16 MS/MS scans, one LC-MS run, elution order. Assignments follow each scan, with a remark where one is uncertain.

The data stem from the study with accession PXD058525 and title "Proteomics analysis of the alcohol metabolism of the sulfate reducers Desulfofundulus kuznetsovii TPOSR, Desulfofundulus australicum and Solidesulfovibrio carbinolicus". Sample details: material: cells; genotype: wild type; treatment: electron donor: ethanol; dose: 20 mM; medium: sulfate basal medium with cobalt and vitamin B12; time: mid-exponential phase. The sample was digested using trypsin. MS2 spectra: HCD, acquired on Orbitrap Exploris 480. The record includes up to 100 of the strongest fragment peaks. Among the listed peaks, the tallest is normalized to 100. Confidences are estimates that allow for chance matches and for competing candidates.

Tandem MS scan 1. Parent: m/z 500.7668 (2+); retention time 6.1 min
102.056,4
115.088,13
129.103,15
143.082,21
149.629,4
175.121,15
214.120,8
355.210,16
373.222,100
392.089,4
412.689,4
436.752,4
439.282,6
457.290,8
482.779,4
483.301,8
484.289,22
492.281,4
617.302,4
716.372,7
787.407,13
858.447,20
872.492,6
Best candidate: AAAAVRQDGAA
Reliability: 90%
Elemental formula: C40H69N15O15 | Theoretical neutral mass: 999.5098 Da
Ions assigned: [(617.30, "y6"), (716.37, "y7"), (787.41, "y8"), (858.45, "y9"), (143.08, "b2"), (214.12, "b3"), (115.09, "a2")]

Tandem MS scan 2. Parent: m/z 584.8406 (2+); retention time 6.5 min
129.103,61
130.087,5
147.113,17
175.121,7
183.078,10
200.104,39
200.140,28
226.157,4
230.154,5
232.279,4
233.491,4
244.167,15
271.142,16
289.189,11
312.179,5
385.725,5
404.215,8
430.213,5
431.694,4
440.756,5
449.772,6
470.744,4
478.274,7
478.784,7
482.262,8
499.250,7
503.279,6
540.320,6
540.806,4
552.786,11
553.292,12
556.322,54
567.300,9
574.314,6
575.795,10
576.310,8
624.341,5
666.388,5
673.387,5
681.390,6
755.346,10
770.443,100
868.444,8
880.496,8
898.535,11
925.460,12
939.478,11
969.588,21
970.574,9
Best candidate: AQAKPVAVDAAK
Reliability: 99%
Elemental formula: C51H89N15O16 | Theoretical neutral mass: 1167.6612 Da
Ions assigned: [(147.11, "y1"), (289.19, "y3"), (404.22, "y4"), (503.28, "y5"), (574.31, "y6"), (673.39, "y7"), (770.44, "y8"), (385.73, "y8(2+)"), (898.54, "y9"), (449.77, "y9(2+)"), (969.59, "y10"), (200.10, "b2"), (271.14, "b3"), (666.39, "b7"), (880.50, "b9"), (440.76, "b9(2+)"), (129.10, "y1-H2O"), (130.09, "y1-NH3"), (200.14, "y2-H2O"), (540.32, "y11-H2O(2+)"), (540.81, "y11-NH3(2+)"), (183.08, "b2-NH3"), (478.27, "b5-H2O"), (226.16, "internal KP"), (482.26, "internal PVAVD")]

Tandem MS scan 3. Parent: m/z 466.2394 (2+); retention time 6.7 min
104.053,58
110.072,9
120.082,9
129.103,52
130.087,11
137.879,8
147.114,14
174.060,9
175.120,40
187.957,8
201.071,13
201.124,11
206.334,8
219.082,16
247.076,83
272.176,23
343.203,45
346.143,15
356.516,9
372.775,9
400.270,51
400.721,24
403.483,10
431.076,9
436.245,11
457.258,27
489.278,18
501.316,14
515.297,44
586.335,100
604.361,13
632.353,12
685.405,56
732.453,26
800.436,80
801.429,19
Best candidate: MDVADKPR
Reliability: 99%
Elemental formula: C38H66N12O13S | Theoretical neutral mass: 930.4593 Da
Ions assigned: [(175.12, "y1"), (272.18, "y2"), (400.27, "y3"), (515.30, "y4"), (586.34, "y5"), (685.41, "y6"), (343.20, "y6(2+)"), (800.44, "y7"), (400.72, "y7(2+)"), (247.08, "b2"), (346.14, "b3"), (219.08, "a2"), (104.05, "Imm-M")]

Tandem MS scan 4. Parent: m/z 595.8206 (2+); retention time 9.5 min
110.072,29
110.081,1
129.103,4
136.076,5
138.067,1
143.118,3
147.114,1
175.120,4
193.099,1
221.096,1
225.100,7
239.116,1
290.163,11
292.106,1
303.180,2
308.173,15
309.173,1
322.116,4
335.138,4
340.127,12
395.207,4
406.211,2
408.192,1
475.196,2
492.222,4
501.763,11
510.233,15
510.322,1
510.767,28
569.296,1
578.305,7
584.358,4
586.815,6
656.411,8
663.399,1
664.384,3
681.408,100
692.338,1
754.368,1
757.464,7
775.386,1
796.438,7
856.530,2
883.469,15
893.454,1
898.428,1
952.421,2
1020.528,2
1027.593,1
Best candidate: GIHSDPPAIQR
Reliability: 99%
Elemental formula: C51H83N17O16 | Theoretical neutral mass: 1189.6204 Da
Ions assigned: [(175.12, "y1"), (303.18, "y2"), (584.36, "y5"), (681.41, "y6"), (796.44, "y7"), (883.47, "y8"), (1020.53, "y9"), (510.77, "y9(2+)"), (308.17, "b3"), (395.21, "b4"), (510.23, "b5"), (775.39, "b8"), (664.38, "y6-NH3"), (501.76, "y9-H2O(2+)"), (290.16, "b3-H2O"), (492.22, "b5-H2O"), (143.12, "a2"), (586.82, "precursor-H2O(2+)"), (225.10, "internal HS"), (322.12, "internal HSD-H2O"), (340.13, "internal HSD"), (110.07, "Imm-H")]

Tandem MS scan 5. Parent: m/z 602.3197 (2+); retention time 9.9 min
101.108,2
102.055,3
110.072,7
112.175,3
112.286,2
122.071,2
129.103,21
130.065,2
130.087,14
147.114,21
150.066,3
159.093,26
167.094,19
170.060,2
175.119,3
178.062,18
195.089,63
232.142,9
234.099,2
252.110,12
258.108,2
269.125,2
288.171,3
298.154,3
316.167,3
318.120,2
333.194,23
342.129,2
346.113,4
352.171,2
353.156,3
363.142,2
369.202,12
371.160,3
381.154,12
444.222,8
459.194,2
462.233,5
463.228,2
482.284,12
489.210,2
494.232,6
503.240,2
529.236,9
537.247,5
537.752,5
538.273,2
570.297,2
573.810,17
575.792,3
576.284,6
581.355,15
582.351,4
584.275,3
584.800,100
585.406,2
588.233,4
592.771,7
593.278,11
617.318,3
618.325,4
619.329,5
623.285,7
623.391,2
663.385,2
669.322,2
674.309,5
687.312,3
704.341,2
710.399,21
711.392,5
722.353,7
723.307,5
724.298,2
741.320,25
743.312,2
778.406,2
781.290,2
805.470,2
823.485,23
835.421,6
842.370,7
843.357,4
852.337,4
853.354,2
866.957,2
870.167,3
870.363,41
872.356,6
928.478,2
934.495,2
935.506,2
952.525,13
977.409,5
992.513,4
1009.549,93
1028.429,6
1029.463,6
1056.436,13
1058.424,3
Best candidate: GHGELEVIHGR
Reliability: 99%
Elemental formula: C51H82N18O16 | Theoretical neutral mass: 1202.6156 Da
Ions assigned: [(175.12, "y1"), (232.14, "y2"), (369.20, "y3"), (482.28, "y4"), (581.36, "y5"), (710.40, "y6"), (823.49, "y7"), (952.53, "y8"), (1009.55, "y9"), (573.81, "y10(2+)"), (195.09, "b2"), (252.11, "b3"), (381.15, "b4"), (494.23, "b5"), (623.29, "b6"), (722.35, "b7"), (352.17, "y3-NH3"), (805.47, "y7-H2O"), (935.51, "y8-NH3"), (992.51, "y9-NH3"), (234.10, "b3-H2O"), (363.14, "b4-H2O"), (704.34, "b7-H2O"), (167.09, "a2"), (353.16, "a4"), (102.06, "Imm-E"), (110.07, "Imm-H")]

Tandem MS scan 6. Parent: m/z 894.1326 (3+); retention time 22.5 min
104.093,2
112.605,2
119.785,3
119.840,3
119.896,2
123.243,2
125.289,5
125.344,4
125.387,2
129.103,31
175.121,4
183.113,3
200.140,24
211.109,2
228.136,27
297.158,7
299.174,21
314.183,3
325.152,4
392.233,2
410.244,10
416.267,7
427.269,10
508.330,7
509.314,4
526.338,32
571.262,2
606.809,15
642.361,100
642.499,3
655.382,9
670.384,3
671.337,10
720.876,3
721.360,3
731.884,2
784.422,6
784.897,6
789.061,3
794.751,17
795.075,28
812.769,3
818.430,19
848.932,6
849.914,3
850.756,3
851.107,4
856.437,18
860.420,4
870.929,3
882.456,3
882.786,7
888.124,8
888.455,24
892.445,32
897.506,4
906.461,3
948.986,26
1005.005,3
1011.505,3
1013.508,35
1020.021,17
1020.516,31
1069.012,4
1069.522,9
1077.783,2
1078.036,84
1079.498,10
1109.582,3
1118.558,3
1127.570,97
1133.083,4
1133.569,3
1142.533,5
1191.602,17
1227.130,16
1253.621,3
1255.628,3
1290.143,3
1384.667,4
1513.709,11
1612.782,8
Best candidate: LNAKVEELSQQVEGNRQDPELAGR
Reliability: 99%
Elemental formula: C111H186N36O41 | Theoretical neutral mass: 2679.3576 Da
Ions assigned: [(175.12, "y1"), (416.27, "y4"), (642.36, "y6"), (606.81, "y11(2+)"), (671.34, "y12(2+)"), (720.88, "y13(2+)"), (784.90, "y14(2+)"), (848.93, "y15(2+)"), (892.45, "y16(2+)"), (948.99, "y17(2+)"), (1013.51, "y18(2+)"), (1078.04, "y19(2+)"), (1127.57, "y20(2+)"), (1191.60, "y21(2+)"), (1227.13, "y22(2+)"), (856.44, "y23(3+)"), (228.14, "b2"), (299.17, "b3"), (427.27, "b4"), (526.34, "b5"), (655.38, "b6"), (784.42, "b7"), (897.51, "b8"), (1020.02, "b18(2+)"), (1133.08, "b20(2+)"), (1253.62, "b23(2+)"), (1005.01, "y18-NH3(2+)"), (1069.01, "y19-H2O(2+)"), (1069.52, "y19-NH3(2+)"), (1118.56, "y20-H2O(2+)"), (211.11, "b2-NH3"), (410.24, "b4-NH3"), (508.33, "b5-H2O"), (509.31, "b5-NH3"), (1011.51, "b18-NH3(2+)"), (200.14, "a2"), (888.12, "precursor-H2O(3+)"), (888.46, "precursor-NH3(3+)"), (314.18, "internal NAK"), (1020.52, "b18(2+)+i")]

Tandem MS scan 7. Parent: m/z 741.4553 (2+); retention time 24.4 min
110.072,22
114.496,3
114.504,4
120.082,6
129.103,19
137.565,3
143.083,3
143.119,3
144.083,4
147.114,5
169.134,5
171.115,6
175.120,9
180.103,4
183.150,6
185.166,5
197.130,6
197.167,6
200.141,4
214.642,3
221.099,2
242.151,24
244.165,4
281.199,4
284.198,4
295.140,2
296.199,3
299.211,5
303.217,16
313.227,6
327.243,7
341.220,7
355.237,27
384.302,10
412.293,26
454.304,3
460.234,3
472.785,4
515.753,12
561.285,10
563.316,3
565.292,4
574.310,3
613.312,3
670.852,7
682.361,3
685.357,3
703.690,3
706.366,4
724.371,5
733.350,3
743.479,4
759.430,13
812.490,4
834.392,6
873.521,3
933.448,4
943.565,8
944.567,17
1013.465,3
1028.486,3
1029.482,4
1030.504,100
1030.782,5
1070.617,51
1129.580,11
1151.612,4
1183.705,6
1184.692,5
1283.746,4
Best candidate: KAVIPTLPVTDTVK
Reliability: 90%
Elemental formula: C68H120N16O20 | Theoretical neutral mass: 1480.8865 Da
Ions assigned: [(147.11, "y1"), (563.32, "y5"), (759.43, "y7"), (1070.62, "y10"), (1183.71, "y11"), (200.14, "b2"), (299.21, "b3"), (412.29, "b4"), (129.10, "y1-H2O"), (281.20, "b3-H2O"), (384.30, "a4")]
Probably co-isolated: AAVIVPVTGDTPGMR (2+), giving b2 143.08, y1 175.12, b3 242.15, b4 355.24, b5 454.30, y4 460.23, y5 561.29, y9 933.45, y10 1030.50, y11 1129.58

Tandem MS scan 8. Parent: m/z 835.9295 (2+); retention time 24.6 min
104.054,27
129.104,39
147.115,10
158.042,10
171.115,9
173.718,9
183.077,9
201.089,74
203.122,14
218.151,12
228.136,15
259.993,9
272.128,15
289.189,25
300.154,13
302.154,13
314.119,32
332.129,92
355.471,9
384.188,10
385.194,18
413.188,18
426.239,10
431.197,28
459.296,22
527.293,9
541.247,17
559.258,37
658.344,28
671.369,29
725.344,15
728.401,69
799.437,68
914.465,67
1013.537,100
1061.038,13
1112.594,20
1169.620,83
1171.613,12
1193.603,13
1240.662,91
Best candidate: EAMVAGVVDAGPDAVAAK
Reliability: 99%
Elemental formula: C71H119N19O25S | Theoretical neutral mass: 1669.8345 Da
Ions assigned: [(147.12, "y1"), (218.15, "y2"), (289.19, "y3"), (459.30, "y5"), (671.37, "y7"), (728.40, "y8"), (799.44, "y9"), (914.47, "y10"), (1013.54, "y11"), (1112.59, "y12"), (1169.62, "y13"), (1240.66, "y14"), (201.09, "b2"), (332.13, "b3"), (431.20, "b4"), (559.26, "b6"), (129.10, "y1-H2O"), (183.08, "b2-H2O"), (314.12, "b3-H2O"), (413.19, "b4-H2O"), (541.25, "b6-H2O"), (171.12, "internal VA"), (228.14, "internal VAG"), (302.15, "internal AMV"), (104.05, "Imm-M")]

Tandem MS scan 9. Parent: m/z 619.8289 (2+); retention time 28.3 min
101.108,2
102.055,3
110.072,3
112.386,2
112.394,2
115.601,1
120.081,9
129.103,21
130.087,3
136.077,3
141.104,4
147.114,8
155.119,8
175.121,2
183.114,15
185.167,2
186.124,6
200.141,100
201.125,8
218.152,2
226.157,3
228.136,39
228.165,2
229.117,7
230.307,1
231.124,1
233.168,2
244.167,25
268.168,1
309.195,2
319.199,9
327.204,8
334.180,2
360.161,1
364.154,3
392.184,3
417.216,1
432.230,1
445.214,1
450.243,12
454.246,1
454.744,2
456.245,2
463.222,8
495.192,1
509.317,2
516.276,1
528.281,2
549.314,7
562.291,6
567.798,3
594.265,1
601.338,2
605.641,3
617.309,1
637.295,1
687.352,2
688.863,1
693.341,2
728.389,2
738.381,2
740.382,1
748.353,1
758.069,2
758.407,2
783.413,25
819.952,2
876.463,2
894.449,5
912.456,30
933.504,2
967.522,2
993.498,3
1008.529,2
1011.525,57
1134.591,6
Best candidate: NIVEYAVMTAK
Reliability: 99%
Elemental formula: C55H91N13O17S | Theoretical neutral mass: 1237.6377 Da
Ions assigned: [(147.11, "y1"), (218.15, "y2"), (319.20, "y3"), (450.24, "y4"), (549.31, "y5"), (783.41, "y7"), (912.46, "y8"), (1011.53, "y9"), (228.14, "b2"), (327.20, "b3"), (456.25, "b4"), (129.10, "y1-H2O"), (130.09, "y1-NH3"), (201.13, "y2-NH3"), (432.23, "y4-H2O"), (894.45, "y8-H2O"), (309.20, "b3-H2O"), (200.14, "a2"), (334.18, "internal YAV"), (364.15, "internal EYA"), (392.18, "internal VEY"), (463.22, "internal VEYA"), (101.11, "Imm-K"), (102.06, "Imm-E"), (136.08, "Imm-Y")]

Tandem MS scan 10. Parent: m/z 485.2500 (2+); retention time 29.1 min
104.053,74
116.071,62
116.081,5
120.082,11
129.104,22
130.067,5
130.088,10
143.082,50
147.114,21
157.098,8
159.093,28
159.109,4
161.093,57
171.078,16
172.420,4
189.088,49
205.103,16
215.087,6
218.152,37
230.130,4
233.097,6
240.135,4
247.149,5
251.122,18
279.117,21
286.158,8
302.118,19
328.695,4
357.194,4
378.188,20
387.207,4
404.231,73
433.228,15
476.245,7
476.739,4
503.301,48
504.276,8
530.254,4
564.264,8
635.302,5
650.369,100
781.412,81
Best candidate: STMFVWAK
Reliability: 99%
Elemental formula: C46H68N10O11S | Theoretical neutral mass: 968.4790 Da
Ions assigned: [(147.11, "y1"), (218.15, "y2"), (404.23, "y3"), (503.30, "y4"), (650.37, "y5"), (781.41, "y6"), (189.09, "b2"), (129.10, "y1-H2O"), (130.09, "y1-NH3"), (387.21, "y3-NH3"), (171.08, "b2-H2O"), (302.12, "b3-H2O"), (161.09, "a2"), (476.25, "precursor-H2O(2+)"), (476.74, "precursor-NH3(2+)"), (205.10, "internal TM-CO"), (215.09, "internal TM-H2O"), (233.10, "internal TM"), (251.12, "internal MF-CO"), (279.12, "internal MF"), (286.16, "internal VW"), (357.19, "internal VWA"), (378.19, "internal MFV"), (433.23, "internal FVW"), (564.26, "internal MFVW"), (104.05, "Imm-M"), (120.08, "Imm-F"), (159.09, "Imm-W")]

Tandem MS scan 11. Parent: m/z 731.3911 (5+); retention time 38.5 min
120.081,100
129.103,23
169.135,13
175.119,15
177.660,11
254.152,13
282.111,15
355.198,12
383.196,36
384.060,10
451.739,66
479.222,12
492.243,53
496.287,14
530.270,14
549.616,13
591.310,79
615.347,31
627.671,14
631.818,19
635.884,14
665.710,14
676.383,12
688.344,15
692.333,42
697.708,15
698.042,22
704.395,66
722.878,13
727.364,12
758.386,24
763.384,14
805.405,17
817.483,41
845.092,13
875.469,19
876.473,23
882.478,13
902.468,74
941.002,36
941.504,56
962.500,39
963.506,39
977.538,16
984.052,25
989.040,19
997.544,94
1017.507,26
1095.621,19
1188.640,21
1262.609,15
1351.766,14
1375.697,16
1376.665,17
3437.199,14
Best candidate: IGKEHVLVDVNFKSEGQIPVGEFLDPLGEMEVK
Reliability: 90%
Elemental formula: C165H262N40O51S | Theoretical neutral mass: 3651.8858 Da
Ions assigned: [(692.33, "y6"), (902.47, "y8"), (451.74, "y8(2+)"), (1017.51, "y9"), (496.29, "b9(2+)"), (676.38, "b12(2+)"), (941.00, "b17(2+)"), (627.67, "b17(3+)"), (997.54, "b18(2+)"), (697.71, "b19(3+)"), (1188.64, "b22(2+)"), (129.10, "y1-H2O"), (989.04, "b18-NH3(2+)"), (254.15, "internal PVG"), (383.20, "internal PVGE"), (120.08, "Imm-F"), (698.04, "b19(3+)+i"), (941.50, "b17(2+)+i")]
Probably co-isolated: VRDIYDLSPDSLLLVTTDR (3+), giving y1 175.12, y4 492.24, y5 591.31, y6 704.40, y7 817.48, b7 875.47, b8 962.50

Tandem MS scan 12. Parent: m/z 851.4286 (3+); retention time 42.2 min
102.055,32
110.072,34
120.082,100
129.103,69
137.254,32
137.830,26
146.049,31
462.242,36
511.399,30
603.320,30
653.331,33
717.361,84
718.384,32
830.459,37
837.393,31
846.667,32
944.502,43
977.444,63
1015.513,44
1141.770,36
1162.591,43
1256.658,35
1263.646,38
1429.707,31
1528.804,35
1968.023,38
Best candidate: GPIYMDTAGALQATFANLNAEQQK
Reliability: 90%
Elemental formula: C111H174N30O37S | Theoretical neutral mass: 2551.2377 Da
Ions assigned: [(603.32, "y5"), (717.36, "y6"), (830.46, "y7"), (944.50, "y8"), (1015.51, "y9"), (1162.59, "y10"), (1263.65, "y11"), (977.44, "b10"), (129.10, "y1-H2O"), (102.06, "Imm-E"), (120.08, "Imm-F")]

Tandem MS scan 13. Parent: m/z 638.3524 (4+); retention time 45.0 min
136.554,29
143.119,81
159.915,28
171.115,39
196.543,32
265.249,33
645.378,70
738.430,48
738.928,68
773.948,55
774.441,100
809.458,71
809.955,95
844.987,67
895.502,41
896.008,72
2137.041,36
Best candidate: AVIDTNFTAAASVLEIAADRFAKR
Reliability: 90%
Elemental formula: C113H184N32O35 | Theoretical neutral mass: 2549.3602 Da
Ions assigned: [(645.38, "y11(2+)"), (738.43, "y13(2+)"), (773.95, "y14(2+)"), (809.46, "y15(2+)"), (844.99, "y16(2+)"), (895.50, "y17(2+)"), (171.12, "b2"), (774.44, "y6-H2O"), (143.12, "a2"), (738.93, "y13(2+)+i"), (809.96, "y15(2+)+i"), (896.01, "y17(2+)+i")]

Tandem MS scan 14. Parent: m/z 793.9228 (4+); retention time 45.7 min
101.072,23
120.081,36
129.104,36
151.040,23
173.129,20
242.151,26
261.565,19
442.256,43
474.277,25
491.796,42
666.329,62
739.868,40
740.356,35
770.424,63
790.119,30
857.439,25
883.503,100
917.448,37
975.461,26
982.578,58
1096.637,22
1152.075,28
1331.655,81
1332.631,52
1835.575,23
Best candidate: SLRDNIAIVLQETQLFPMSVHDNIAYGK
Reliability: 90%
Elemental formula: C141H226N38O43S | Theoretical neutral mass: 3171.6387 Da
Ions assigned: [(917.45, "y8"), (1331.66, "y12"), (666.33, "y12(2+)"), (739.87, "y13(2+)"), (975.46, "y17(2+)"), (770.42, "b7"), (883.50, "b8"), (442.26, "b8(2+)"), (982.58, "b9"), (491.80, "b9(2+)"), (129.10, "y1-H2O"), (173.13, "a2"), (242.15, "internal LQ"), (101.07, "Imm-Q"), (120.08, "Imm-F")]

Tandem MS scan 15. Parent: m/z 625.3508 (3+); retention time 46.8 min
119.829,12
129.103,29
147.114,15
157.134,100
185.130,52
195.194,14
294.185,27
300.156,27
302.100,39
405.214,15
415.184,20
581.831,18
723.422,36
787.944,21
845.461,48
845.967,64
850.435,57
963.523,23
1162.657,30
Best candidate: ALDEGLIAKLGAAIDEFK
Reliability: 90%
Elemental formula: C85H140N20O27 | Theoretical neutral mass: 1873.0197 Da
Ions assigned: [(147.11, "y1"), (294.19, "y2"), (850.44, "y8"), (963.52, "y9"), (1162.66, "y11"), (581.83, "y11(2+)"), (723.42, "y14(2+)"), (787.94, "y15(2+)"), (845.46, "y16(2+)"), (185.13, "b2"), (300.16, "b3"), (129.10, "y1-H2O"), (405.21, "y3-H2O"), (157.13, "a2"), (302.10, "internal DEG"), (415.18, "internal LDEG"), (845.97, "y16(2+)+i")]

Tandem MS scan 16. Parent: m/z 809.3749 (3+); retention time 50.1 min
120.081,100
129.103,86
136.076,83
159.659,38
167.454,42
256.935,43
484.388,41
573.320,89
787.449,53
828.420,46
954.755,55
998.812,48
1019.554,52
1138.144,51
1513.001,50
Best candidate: AVM[Oxidation]DEMFEYFQTMTLPAMVR
Reliability: 30%
Alternatives: AVMDEM[Oxidation]FEYFQTMTLPAMVR - 25%
The peaks do not settle the modification site.
Ions assigned, assuming the first: [(573.32, "y5"), (787.45, "y7"), (1019.55, "y9"), (120.08, "Imm-F"), (136.08, "Imm-Y")]